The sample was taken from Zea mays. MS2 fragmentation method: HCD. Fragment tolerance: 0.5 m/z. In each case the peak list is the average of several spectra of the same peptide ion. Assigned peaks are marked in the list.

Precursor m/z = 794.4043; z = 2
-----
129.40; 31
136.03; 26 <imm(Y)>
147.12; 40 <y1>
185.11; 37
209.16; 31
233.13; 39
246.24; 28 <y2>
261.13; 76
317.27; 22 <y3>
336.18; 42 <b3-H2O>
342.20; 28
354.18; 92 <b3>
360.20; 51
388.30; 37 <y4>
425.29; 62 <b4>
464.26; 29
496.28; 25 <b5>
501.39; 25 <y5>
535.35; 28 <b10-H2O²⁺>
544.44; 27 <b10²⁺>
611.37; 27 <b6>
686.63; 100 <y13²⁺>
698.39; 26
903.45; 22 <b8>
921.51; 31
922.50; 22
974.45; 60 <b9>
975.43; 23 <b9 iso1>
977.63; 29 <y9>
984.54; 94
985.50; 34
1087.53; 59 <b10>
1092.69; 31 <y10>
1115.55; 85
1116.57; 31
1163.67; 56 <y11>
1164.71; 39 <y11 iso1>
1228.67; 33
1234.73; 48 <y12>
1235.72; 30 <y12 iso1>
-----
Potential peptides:
* SEHAADYEAIIAAVK, probability 99%
PTMs: none
Elemental formula: C70H110N18O24
Calculated mass: 1586.7940 Da
Matched intensity: 59%
Order not fixed by the main ion series: S1-E2, Y7-E8